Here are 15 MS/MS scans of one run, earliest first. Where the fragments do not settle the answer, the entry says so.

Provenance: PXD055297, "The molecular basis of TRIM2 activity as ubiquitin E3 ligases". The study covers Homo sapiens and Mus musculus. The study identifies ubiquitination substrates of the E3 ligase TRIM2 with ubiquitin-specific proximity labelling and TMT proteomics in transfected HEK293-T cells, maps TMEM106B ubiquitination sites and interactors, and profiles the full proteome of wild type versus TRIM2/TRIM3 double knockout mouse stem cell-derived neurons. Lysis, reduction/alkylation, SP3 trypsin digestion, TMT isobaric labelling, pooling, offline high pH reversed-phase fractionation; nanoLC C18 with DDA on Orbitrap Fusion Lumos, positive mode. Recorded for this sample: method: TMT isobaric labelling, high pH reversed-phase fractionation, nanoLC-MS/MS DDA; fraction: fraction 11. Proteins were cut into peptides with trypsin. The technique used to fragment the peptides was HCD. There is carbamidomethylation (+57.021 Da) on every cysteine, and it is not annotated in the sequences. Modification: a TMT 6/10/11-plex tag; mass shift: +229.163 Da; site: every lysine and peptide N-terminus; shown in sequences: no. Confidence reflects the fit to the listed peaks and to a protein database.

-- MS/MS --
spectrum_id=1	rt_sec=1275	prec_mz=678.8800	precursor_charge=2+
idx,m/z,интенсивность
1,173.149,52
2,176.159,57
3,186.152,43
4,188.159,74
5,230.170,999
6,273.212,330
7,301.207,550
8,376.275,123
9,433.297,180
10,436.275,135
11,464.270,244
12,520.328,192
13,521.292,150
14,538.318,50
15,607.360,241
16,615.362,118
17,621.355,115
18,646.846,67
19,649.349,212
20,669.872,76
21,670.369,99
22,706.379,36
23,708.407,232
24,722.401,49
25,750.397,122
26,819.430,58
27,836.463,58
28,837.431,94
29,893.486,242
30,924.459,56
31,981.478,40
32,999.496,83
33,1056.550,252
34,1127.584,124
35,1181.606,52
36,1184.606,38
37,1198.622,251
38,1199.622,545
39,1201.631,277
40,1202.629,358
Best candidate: AYGQTSSGK
Conf.: 99%
Other possibilities: none found
Modifications: only the fixed ones
Chemical formula: C53[13C]8H99N13[15N]2O19
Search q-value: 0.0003
Measured neutral mass: 1355.745 Da
Fragment annotation: whole tag (230.170); a1 (273.212); b1 (301.207); y1 (376.275); y2 (433.297); a2 (436.275); b2 (464.270); y3 (520.328); b3 (521.292); y4 (607.360); a4 (621.355); b4 (649.349); precursor-H2O^2 (669.872); precursor-NH3^2 (670.369); y5 (708.407); a5 (722.401); b5 (750.397); y6 (836.463); b6 (837.431); y7 (893.486); b7 (924.459); b8 (981.478); y8 (1056.550)

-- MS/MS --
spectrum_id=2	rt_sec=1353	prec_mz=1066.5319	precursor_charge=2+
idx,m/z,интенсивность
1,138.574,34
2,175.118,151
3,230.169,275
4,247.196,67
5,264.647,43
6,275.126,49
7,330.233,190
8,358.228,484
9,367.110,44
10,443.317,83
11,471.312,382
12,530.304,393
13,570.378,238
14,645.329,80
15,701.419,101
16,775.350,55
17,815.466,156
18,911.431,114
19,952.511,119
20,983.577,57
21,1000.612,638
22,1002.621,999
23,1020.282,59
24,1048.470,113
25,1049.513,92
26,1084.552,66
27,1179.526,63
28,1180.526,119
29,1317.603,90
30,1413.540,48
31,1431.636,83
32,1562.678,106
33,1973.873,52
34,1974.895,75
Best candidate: QLVMNHMHHEDQQVR selected as M+1
Conf.: 99%
Other possibilities: none found
Modifications: only the fixed ones
Chemical formula: C86[13C]4H144N29[15N]O26S2
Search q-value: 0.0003
Measured neutral mass: 2131.049 Da (M+1 peak)
Fragment annotation: y1 (175.118); whole tag (230.169); internal-HH (275.126); a1 (330.233); b1 (358.228); a2 (443.317); b2 (471.312); y4 (530.304); b3 (570.378); y5 (645.329); b4 (701.419); b5 (815.466); y7 (911.431); b6 (952.511); y9 (1179.526); y9+i (1180.526)

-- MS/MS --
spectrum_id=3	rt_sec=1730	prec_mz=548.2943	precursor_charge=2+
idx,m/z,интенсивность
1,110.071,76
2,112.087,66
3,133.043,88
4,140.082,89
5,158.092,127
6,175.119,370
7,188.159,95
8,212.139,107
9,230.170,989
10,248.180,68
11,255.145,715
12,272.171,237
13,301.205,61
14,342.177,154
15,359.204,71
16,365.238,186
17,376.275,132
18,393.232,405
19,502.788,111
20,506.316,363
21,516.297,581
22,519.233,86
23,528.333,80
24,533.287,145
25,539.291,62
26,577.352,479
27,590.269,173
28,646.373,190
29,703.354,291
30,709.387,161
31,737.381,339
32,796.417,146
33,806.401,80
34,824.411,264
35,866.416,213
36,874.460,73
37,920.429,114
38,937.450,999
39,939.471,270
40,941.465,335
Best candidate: YLACSPR
Conf.: 99%
Other possibilities: none found
Modifications: only the fixed ones
Chemical formula: C45[13C]4H79N12[15N]O13S
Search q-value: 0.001
Measured neutral mass: 1094.574 Da
Fragment annotation: immonium R-NH3 (112.087); immonium C(cam) (133.043); y1-NH3 (158.092); y1 (175.119); whole tag (230.170); y2-NH3 (255.145); y2 (272.171); y3-NH3 (342.177); y3 (359.204); a1 (365.238); b1 (393.232); b2 (506.316); y4 (519.233); precursor-H2O^2 (539.291); b3 (577.352); y5 (590.269); y6 (703.354); a4 (709.387); b4 (737.381); a5 (796.417); b5-H2O (806.401); b5 (824.411)

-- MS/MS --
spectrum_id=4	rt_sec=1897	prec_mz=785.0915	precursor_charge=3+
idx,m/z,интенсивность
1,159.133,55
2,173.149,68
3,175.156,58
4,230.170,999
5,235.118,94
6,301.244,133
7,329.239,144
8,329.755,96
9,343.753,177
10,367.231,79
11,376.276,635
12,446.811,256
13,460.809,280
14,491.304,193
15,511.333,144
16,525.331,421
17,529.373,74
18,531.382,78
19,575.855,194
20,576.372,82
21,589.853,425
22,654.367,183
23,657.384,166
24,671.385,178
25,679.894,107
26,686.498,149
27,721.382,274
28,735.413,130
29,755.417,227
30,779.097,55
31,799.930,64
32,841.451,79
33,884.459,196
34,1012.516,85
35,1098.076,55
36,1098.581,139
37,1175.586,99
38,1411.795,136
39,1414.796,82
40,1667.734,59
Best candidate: VKPHEEYQETYDK
Conf.: 99%
Other possibilities: none found
Modifications: only the fixed ones
Chemical formula: C98[13C]12H168N21[15N]3O32
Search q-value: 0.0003
Protein: H/ACA ribonucleoprotein complex subunit 2 (Nhp2, Q9CRB2)
Measured neutral mass: 2352.253 Da
Fragment annotation: whole tag (230.170); internal-PH (235.118); a1 (301.244); b1 (329.239); b2^2 (343.753); y1 (376.276); b4^2 (460.809); y2 (491.304); b5^2 (525.331); b6^2 (589.853); y3 (654.367); b7^2 (671.385); b2 (686.498); b8^2 (735.413); y4 (755.417); precursor-H2O^3 (779.097); b9^2 (799.930); b10-H2O^2 (841.451); y5 (884.459); y6 (1012.516); y7 (1175.586)

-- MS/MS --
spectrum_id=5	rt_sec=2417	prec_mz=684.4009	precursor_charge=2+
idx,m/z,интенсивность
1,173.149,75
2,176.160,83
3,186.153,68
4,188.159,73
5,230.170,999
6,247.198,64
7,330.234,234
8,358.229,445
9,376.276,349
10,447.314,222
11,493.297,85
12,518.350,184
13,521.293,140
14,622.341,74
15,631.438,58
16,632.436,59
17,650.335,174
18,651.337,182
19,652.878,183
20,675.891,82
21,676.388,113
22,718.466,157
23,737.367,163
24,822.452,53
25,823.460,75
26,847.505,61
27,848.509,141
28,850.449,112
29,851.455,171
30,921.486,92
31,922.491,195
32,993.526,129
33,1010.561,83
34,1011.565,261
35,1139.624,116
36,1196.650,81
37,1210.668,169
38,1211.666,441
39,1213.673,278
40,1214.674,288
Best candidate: QYESLAAK
Conf.: 65%
Other possibilities: QYESIAAK 35%
Measured neutral mass: 1366.787 Da
Fragment annotation (first sequence): whole tag (230.170); a1 (330.234); b1 (358.229); y1 (376.276); y2 (447.314); a2 (493.297); y3 (518.350); b2 (521.293); a3 (622.341); y4 (631.438); b3 (650.335); precursor-NH3^2 (675.891); precursor-NH3^2+i (676.388); y5 (718.466); b4 (737.367); a5 (822.452); y6 (847.505); b5 (850.449); b6 (921.486)

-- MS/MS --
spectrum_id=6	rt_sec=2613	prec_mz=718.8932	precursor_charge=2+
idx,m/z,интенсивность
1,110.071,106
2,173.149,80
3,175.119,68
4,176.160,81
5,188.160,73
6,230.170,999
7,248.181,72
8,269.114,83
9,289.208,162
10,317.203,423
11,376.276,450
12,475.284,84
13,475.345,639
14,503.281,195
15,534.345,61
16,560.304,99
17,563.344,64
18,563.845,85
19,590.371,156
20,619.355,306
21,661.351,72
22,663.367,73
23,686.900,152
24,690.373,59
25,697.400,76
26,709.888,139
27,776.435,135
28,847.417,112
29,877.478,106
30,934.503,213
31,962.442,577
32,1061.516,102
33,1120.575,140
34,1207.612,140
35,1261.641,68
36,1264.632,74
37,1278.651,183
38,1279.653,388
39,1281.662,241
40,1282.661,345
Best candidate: SWGTGEDVK
Conf.: 99%
Other possibilities: none found
Modifications: only the fixed ones
Chemical formula: C58[13C]8H103N13[15N]2O20
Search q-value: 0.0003
Measured neutral mass: 1435.772 Da
Fragment annotation: whole tag (230.170); a1 (289.208); b1 (317.203); y1 (376.276); a2 (475.284); y2 (475.345); b2 (503.281); b3 (560.304); y3 (590.371); b4 (661.351); precursor-H2O^2 (709.888); y5 (776.435); b6 (847.417); y6 (877.478); y7 (934.503); b7 (962.442); b8 (1061.516); y8 (1120.575)

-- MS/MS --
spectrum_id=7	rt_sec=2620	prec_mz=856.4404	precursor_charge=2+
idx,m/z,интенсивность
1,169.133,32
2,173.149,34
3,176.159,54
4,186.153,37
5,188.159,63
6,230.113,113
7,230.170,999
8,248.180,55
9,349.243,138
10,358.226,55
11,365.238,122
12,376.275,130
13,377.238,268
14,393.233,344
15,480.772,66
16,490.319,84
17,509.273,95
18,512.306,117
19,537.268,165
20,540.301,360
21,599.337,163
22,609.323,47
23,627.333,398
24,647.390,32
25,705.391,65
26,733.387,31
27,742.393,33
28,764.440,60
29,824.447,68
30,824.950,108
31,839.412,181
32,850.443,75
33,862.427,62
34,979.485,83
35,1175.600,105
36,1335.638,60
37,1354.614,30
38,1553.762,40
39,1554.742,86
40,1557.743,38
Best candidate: FCPVEGSSENK
Conf.: 99%
Other possibilities: none found
Modifications: only the fixed ones
Chemical formula: C68[13C]8H120N16[15N]2O24S
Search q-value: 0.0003
Protein: Dihydropyrimidinase-related protein 2 (Dpysl2, A0AAQ4VMY7)
Measured neutral mass: 1710.866 Da
Fragment annotation: whole tag (230.170); a1 (349.243); y1 (376.275); b1 (377.238); y2 (490.319); a2 (509.273); b2 (537.268); a4 (705.391); b4 (733.387); y6 (850.443); b5 (862.427); y7 (979.485); y9 (1175.600); y10 (1335.638)

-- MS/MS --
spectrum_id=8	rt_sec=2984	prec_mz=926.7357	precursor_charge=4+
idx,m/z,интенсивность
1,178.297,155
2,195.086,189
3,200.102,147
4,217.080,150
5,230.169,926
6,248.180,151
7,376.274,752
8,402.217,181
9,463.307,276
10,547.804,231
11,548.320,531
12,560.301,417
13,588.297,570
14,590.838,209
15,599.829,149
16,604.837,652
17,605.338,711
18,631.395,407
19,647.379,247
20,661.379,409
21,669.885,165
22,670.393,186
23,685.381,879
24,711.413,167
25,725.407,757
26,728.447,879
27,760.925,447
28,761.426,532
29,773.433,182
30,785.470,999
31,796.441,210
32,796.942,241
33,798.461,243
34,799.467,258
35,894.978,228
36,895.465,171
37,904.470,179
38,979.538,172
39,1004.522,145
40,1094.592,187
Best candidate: KYEQSNLQAASEAQASELTTN[+0.9840]GHGPPASK selected as M+1
Conf.: 65%
Other possibilities: KYEQSNLQAASEAQ[+0.9840]ASELTTNGHGPPASK selected as M+1 20%
Protein: DNA polymerase delta subunit 3 (Pold3, Q9EQ28)
Measured neutral mass: 3702.914 Da (M+1 peak)
Fragment annotation (first sequence): internal-GH (195.086); internal-QA (200.102); internal-SE (217.080); whole tag (230.169); y1 (376.274); y2 (463.307); b6^2 (604.837); b6^2+i (605.338); y4 (631.395); b7^2 (661.379); y5-NH3 (711.413); b8^2 (725.407); y5 (728.447); b9^2 (760.925); b9^2+i (761.426); y6 (785.470); b10^2 (796.441); b10^2+i (796.942); b12-H2O^2 (895.465); b12^2 (904.470); y8 (979.538); y9 (1094.592)

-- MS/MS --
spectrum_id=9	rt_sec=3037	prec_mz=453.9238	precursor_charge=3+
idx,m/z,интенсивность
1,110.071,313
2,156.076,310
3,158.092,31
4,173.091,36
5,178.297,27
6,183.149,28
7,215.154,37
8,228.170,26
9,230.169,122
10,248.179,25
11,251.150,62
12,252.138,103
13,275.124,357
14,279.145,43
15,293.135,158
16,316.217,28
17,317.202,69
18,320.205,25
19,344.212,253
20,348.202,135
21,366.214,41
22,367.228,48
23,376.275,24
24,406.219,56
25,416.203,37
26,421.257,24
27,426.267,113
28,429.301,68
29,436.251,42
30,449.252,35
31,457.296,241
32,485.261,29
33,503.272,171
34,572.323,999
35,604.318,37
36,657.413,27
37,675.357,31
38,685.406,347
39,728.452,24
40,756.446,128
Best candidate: NIDLATPLHH
Conf.: 99%
Other possibilities: none found
Modifications: only the fixed ones
Chemical formula: C58[13C]4H99N16[15N]O17
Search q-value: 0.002
Measured neutral mass: 1358.750 Da
Fragment annotation: immonium H (110.071); y1 (156.076); internal-AT (173.091); whole tag (230.169); internal-LH (251.150); y4^2 (252.138); y2-H2O (275.124); y2 (293.135); a1 (316.217); b1 (344.212); internal-PLH (348.202); y3 (406.219); a2 (429.301); internal-TPLH (449.252); b2 (457.296); y4-H2O (485.261); y4 (503.272); b3 (572.323); y5 (604.318); a4 (657.413); y6 (675.357); b4 (685.406); a5 (728.452); b5 (756.446)

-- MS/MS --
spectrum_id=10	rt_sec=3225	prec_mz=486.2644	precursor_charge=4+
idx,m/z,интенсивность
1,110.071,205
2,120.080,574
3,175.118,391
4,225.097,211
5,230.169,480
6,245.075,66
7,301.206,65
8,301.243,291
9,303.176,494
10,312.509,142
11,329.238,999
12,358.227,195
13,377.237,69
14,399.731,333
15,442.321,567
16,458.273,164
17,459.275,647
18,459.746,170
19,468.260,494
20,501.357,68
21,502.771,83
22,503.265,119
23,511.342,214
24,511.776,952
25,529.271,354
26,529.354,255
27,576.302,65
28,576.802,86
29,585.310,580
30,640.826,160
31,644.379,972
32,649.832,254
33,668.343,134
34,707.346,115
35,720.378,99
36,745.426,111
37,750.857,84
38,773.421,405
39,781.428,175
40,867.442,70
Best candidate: VLSDEFSHLRPEQR
Conf.: 99%
Other possibilities: none found
Modifications: only the fixed ones
Chemical formula: C82[13C]4H137N24[15N]O26
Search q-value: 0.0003
Measured neutral mass: 1941.028 Da
Fragment annotation: immonium H (110.071); immonium F (120.080); y1 (175.118); internal-SH (225.097); whole tag (230.169); internal-DE (245.075); a1 (301.243); y2 (303.176); y7^3 (312.509); b1 (329.238); y6^2 (399.731); b2 (442.321); y7-NH3^2 (459.746); y7^2 (468.260); a3 (501.357); y8-H2O^2 (502.771); y8-NH3^2 (503.265); b3-H2O (511.342); y8^2 (511.776); y4 (529.271); b3 (529.354); y9-H2O^2 (576.302); y9-NH3^2 (576.802); y9^2 (585.310); y10-H2O^2 (640.826); b4 (644.379); y10^2 (649.832); y5-NH3 (668.343); y11^2 (707.346); a5 (745.426); y12^2 (750.857); b5 (773.421); y6-NH3 (781.428)

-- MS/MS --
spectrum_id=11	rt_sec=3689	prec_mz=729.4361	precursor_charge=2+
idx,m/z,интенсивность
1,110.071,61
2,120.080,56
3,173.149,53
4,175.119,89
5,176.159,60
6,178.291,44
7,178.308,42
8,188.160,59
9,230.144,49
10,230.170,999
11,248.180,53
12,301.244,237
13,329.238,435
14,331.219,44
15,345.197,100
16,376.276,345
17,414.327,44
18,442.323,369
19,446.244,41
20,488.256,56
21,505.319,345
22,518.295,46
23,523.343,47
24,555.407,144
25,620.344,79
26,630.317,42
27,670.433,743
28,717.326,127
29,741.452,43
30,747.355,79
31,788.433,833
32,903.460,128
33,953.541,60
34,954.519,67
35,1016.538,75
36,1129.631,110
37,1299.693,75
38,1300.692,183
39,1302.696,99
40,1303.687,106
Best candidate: VLLDPADEK
Conf.: 99%
Other possibilities: none found
Modifications: only the fixed ones
Chemical formula: C60[13C]8H114N12[15N]2O20
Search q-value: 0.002
Measured neutral mass: 1456.858 Da
Fragment annotation: whole tag (230.170); a1 (301.244); b1 (329.238); y1 (376.276); a2 (414.327); b2 (442.323); y2 (505.319); b3 (555.407); y3 (620.344); b4 (670.433); y5 (788.433); y6 (903.460); y7 (1016.538); y8 (1129.631)

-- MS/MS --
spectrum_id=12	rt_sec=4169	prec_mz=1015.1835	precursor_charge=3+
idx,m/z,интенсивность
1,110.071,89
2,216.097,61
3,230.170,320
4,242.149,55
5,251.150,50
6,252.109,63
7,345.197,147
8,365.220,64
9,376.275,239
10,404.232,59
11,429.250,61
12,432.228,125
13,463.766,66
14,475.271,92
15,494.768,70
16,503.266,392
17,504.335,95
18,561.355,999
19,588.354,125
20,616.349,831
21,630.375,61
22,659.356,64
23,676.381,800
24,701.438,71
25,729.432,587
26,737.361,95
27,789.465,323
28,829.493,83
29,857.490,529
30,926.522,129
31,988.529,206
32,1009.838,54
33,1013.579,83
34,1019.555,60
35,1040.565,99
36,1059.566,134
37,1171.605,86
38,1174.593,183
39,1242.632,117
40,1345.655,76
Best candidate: DSALIQMADGNQSQLAMNHLN[+0.9840]GQK
Conf.: 99%
Other possibilities: none found
Modifications: deamidation on N21
Chemical formula: C121[13C]8H213N35[15N]2O43S2
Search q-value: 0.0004
Measured neutral mass: 3042.529 Da
Fragment annotation: immonium H (110.071); internal-QS (216.097); whole tag (230.170); internal-IQ (242.149); internal-HL (251.150); internal-NH (252.109); b1 (345.197); y1 (376.275); a2 (404.232); b2 (432.228); y6^2 (463.766); a3 (475.271); b3 (503.266); y2 (504.335); y3 (561.355); a4 (588.354); b4 (616.349); y4-NH3 (659.356); y4 (676.381); a5 (701.438); b5 (729.432); y5 (789.465); a6 (829.493); b6 (857.490); y6 (926.522); b7 (988.529); y7 (1040.565); b8 (1059.566); y8 (1171.605); b9 (1174.593); y9 (1242.632); b11 (1345.655)

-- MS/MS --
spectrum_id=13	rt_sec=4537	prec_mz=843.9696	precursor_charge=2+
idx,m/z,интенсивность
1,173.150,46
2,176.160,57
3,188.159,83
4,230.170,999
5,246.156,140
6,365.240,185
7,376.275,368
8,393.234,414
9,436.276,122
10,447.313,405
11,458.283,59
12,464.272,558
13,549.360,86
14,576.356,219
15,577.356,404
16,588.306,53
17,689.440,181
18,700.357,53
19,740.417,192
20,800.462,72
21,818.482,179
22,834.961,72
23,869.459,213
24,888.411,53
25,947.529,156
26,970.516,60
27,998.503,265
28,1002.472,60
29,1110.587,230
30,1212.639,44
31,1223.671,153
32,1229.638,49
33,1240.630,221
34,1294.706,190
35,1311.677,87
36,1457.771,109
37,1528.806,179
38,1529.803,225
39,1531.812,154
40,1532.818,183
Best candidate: YALYEELEAK
Conf.: 99%
Other possibilities: none found
Modifications: only the fixed ones
Chemical formula: C73[13C]8H125N13[15N]2O23
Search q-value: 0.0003
Measured neutral mass: 1685.925 Da
Fragment annotation: whole tag (230.170); a1 (365.240); y1 (376.275); b1 (393.234); a2 (436.276); y2 (447.313); b2 (464.272); a3 (549.360); y3 (576.356); b3 (577.356); y4 (689.440); b4 (740.417); y5 (818.482); precursor-H2O^2 (834.961); b5 (869.459); y6 (947.529); b6 (998.503); y7 (1110.587); a8 (1212.639); y8 (1223.671); b8 (1240.630); y9 (1294.706); b9 (1311.677)

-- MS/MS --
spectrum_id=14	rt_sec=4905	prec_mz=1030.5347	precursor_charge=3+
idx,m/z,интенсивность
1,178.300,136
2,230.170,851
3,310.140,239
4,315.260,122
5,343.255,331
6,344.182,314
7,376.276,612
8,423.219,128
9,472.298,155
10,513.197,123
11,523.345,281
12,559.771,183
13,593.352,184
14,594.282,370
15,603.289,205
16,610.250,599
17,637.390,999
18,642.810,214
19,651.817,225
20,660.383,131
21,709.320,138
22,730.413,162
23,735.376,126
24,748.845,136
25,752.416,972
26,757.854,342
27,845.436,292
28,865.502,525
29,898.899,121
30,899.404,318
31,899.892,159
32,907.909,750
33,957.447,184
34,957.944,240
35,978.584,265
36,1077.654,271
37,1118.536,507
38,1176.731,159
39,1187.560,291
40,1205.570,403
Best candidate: IYSHDGTDSPPDANDVVVILN[+0.9840]NFK
Conf.: 98%
Other possibilities: none found
Modifications: deamidation on N21
Chemical formula: C132[13C]8H215N31[15N]2O45
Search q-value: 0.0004
Protein: UDP-glucose:glycoprotein glucosyltransferase 1 (Uggt1, Q6P5E4)
Measured neutral mass: 3088.582 Da
Fragment annotation: whole tag (230.170); internal-PPD (310.140); a1 (315.260); b1 (343.255); y1 (376.276); b5^2 (423.219); internal-PDAND (513.197); y2 (523.345); b8^2 (559.771); b3 (593.352); b9-H2O^2 (594.282); b9^2 (603.289); internal-PPDAND (610.250); y3 (637.390); b10-H2O^2 (642.810); b10^2 (651.817); b4 (730.413); b12-H2O^2 (748.845); y4 (752.416); b12^2 (757.854); b5 (845.436); y5 (865.502); b15-H2O^2 (898.899); b15-NH3^2 (899.404); b15^2 (907.909); b16^2 (957.447); b16^2+i (957.944); y6 (978.584); y7 (1077.654); b8 (1118.536); y8 (1176.731); b9-H2O (1187.560); b9 (1205.570)

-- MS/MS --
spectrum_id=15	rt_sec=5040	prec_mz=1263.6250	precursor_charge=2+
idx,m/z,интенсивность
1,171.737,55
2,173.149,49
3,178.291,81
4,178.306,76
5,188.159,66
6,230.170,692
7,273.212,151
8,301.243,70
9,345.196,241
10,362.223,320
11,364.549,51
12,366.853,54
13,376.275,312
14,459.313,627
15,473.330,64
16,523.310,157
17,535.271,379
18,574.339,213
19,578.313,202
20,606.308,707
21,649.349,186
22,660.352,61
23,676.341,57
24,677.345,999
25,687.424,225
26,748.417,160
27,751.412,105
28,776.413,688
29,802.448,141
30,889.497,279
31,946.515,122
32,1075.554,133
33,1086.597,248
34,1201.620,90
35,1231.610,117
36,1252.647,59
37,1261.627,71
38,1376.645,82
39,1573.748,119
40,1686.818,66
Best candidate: DW[+3.9949]AAVLGEADDGNLDLDM[+15.9949]K
Conf.: 90%
Other possibilities: none found
Modifications: oxidation to kynurenine on W2 and oxidation on M18
Chemical formula: C102[13C]8H174N24[15N]2O39S
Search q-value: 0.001
Protein: Melanoma inhibitory activity protein 2 (Mia2, Q91ZV0)
Measured neutral mass: 2525.235 Da
Fragment annotation: whole tag (230.170); b1 (345.196); y1 (376.275); y2-CH4SO (459.313); y2 (523.310); b2 (535.271); y3-CH4SO (574.339); a3 (578.313); b3 (606.308); a4 (649.349); b4 (677.345); y4-CH4SO (687.424); a5 (748.417); b5 (776.413); y5-CH4SO (802.448); b6 (889.497); b7 (946.515); b8 (1075.554); y8-CH4SO (1086.597); y9-CH4SO (1201.620); b10 (1261.627); b11 (1376.645); y13-CH4SO (1573.748)